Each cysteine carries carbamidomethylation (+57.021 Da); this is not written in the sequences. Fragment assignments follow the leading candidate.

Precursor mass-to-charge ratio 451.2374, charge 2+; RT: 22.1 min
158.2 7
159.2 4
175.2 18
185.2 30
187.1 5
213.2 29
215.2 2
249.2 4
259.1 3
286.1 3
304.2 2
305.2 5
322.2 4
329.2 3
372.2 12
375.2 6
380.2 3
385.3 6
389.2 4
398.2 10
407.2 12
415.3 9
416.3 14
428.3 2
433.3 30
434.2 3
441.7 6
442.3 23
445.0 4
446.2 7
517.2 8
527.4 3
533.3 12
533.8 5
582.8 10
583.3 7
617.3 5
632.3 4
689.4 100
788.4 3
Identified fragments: 175.2 y(1)+ +R; 304.2 y(2)+ +E; 375.2 y(3)+ +A; 446.2 y(4)+ +A; 517.2 y(5)+ +A; 259.1 y(5)++; 632.3 y(6)+ +D; 689.4 y(7)+ +G; 788.4 y(8)+ +V; 213.2 b(2)+ +LV; 385.3 b(4)+ +GD; 527.4 b(6)+ +AA; 158.2 y(1)-NH3+; 286.1 y(2)-H2O+; 185.2 a(2)+; 442.3 p-H2O++
Rank 1: LVGDAAAER
Probability: 99%
Alternatives: none found
Molecular formula: C37H64N12O14; Mass error: -6.9 ppm; Explained intensity: 59%; Bond coverage: 8 of 8; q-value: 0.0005; Protein match: Band 7 domain-containing protein (AB1Y20_005314, A0AB34J5H4); Measured neutral mass: 900.460 Da; Stretches of unproven order: none

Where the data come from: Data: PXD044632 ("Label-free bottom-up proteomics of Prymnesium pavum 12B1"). The sample derives from Prymnesium parvum. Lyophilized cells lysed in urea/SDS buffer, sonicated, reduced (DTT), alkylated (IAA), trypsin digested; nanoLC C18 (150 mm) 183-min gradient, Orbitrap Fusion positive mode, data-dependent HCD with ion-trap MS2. Sample details: strain: 12B1; material: lyophilized cell pellet; extract: tryptic peptides (urea/SDS lysate). The digesting enzyme was trypsin. How were the spectra acquired? On Orbitrap Fusion, using CID. MS2 resolution: low (0.5 m/z tolerance).